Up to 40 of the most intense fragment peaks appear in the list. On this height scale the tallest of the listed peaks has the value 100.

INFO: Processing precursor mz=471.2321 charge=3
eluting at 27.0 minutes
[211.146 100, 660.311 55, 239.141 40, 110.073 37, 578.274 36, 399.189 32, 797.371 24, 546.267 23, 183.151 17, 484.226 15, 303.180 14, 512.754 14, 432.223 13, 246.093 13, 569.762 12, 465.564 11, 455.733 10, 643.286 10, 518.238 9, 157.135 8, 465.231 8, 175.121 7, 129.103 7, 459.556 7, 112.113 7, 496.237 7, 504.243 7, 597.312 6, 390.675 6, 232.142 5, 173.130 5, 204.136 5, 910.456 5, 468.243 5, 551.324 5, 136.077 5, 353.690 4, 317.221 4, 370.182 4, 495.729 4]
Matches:
* [+42.0106]-TLMNLHNNEAGR (prob. 99%)
Modifications: acetylation on the N-terminus; Formula: C57H94N20O20S; Mass error: +5.0 ppm; Backbone bonds with an ion: 10 of 11
Fragment matches: [(110.073, "immonium H"), (175.121, "y1"), (232.142, "y2"), (239.141, "b2-H2O"), (246.093, "internal MN"), (303.180, "y3"), (370.182, "b3-H2O"), (390.675, "y7-NH3++"), (399.189, "y7++"), (432.223, "y4"), (455.733, "y8++"), (465.231, "prec-H2O+++"), (465.564, "prec-H2O+++ 13C"), (484.226, "b4-H2O"), (496.237, "internal MNLH"), (504.243, "y9-NH3++"), (512.754, "y9++"), (546.267, "y5"), (569.762, "y10-NH3++"), (578.274, "y10++"), (597.312, "b5-H2O"), (643.286, "y6-NH3"), (660.311, "y6"), (797.371, "y7"), (910.456, "y8")]

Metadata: The biological material was derived from Homo sapiens. The proteins had been digested by trypsin. Fragmentation = HCD.